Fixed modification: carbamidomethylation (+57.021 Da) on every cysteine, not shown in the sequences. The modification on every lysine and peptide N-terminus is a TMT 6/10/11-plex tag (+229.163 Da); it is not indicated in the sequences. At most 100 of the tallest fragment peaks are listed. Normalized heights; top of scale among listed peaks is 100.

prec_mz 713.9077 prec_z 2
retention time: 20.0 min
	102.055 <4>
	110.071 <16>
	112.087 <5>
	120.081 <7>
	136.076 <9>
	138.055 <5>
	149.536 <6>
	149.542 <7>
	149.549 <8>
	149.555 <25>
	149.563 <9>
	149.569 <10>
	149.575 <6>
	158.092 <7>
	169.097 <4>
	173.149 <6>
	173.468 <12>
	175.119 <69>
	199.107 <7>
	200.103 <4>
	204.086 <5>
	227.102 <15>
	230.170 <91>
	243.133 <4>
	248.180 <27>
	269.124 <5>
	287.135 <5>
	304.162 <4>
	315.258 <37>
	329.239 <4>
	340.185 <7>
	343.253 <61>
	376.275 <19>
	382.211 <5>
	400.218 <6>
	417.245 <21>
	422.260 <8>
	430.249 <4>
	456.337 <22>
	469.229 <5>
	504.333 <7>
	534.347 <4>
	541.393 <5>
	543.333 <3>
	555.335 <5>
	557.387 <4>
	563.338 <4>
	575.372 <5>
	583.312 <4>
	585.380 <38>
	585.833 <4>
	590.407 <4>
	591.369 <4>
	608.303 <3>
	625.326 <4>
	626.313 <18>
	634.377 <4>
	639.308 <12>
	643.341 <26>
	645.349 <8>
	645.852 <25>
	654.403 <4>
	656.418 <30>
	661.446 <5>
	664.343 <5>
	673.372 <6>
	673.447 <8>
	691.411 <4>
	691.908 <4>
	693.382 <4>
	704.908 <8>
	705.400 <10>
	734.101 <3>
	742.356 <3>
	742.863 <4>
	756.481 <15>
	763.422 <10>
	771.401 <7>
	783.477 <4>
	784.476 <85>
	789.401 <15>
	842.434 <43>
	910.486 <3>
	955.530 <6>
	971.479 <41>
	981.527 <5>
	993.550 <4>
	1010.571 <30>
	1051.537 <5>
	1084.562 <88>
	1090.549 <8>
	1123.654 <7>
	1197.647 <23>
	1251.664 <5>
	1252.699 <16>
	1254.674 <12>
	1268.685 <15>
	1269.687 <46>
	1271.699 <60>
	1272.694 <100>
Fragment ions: 175.119 is y_1 +R, 304.162 is y_2 +E, 417.245 is y_3 +L, 643.341 is y_5 +PE, 771.401 is y_6 +Q, 842.434 is y_7 +A, 971.479 is y_8 +E, 1084.562 is y_9 +I, 343.253 is b_1 +I, 456.337 is b_2 +I, 585.380 is b_3 +E, 656.418 is b_4 +A, 784.476 is b_5 +Q, 1010.571 is b_7 +PE, 1123.654 is b_8 +L, 1252.699 is b_9 +E, 158.092 is y_1-NH3, 287.135 is y_2-NH3, 400.218 is y_3-NH3, 625.326 is y_5-H2O, 626.313 is y_5-NH3, 993.550 is b_7-NH3, 315.258 is a_1, 557.387 is a_3, 756.481 is a_5, 704.908 is prec-H2O^2, 705.400 is prec-NH3^2, 199.107 is PE-CO internal, 200.103 is AQ internal, 227.102 is PE internal, 243.133 is IE internal, 340.185 is PEL internal, 469.229 is PELE internal, 102.055 is imm. E, 112.087 is imm. R-NH3, 230.170 is whole tag
Leading candidate: IIEAQPELER, probability 0.99
Mods: only the fixed ones | Elemental formula: C60[13C]4H108N15[15N]O20 | Calculated monoisotopic mass: 1425.8030 Da | Precursor mass error: -1.5 ppm | Intensity explained: 56% | Cleavages seen: 8 of 9 | Observed mass: 1425.801 Da

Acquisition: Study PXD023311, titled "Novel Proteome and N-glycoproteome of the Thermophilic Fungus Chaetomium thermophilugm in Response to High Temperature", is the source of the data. The sample material stems from Thermochaetoides thermophila. Recorded for this sample: strain: CGMCC 3.17990; material: mycelium; medium: CCM medium; time: 3 days growth; temperature: 30, 50 and 55 °C mixed in one TMT set; fraction: 5. Digested with trypsin. MS instrument: Q Exactive Plus | fragmentation: HCD.